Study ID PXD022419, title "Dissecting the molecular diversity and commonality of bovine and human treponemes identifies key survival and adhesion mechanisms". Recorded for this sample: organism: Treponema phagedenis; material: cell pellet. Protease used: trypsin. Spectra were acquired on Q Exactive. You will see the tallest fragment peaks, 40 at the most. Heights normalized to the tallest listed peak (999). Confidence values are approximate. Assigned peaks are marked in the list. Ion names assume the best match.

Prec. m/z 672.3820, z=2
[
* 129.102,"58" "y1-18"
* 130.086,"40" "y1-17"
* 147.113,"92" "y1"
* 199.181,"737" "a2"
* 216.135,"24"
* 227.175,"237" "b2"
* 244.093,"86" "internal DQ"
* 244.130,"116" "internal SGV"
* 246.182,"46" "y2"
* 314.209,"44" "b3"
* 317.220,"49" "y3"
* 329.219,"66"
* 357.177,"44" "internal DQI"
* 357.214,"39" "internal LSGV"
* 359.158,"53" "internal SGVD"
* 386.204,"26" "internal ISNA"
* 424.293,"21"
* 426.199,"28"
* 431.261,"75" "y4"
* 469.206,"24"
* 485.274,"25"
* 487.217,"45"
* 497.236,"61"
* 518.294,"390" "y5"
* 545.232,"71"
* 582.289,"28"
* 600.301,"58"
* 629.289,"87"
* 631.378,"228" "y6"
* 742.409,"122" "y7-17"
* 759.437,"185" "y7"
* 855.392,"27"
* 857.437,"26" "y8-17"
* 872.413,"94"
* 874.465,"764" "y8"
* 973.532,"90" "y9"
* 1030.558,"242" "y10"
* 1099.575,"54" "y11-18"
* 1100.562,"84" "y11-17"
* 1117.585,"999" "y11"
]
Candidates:
* LLSGVDQISNAVK [very high, 99%]
Elemental formula: C58H102N16O20
Monoisotopic mass: 1342.7456 Da
Backbone bonds with an ion: 11 of 12
Protein match: Chaperonin GroEL (groL, A0A0B7GQ81)
Protein positions: 15-27
Observed mass: 1342.749 Da
Order taken from the database: none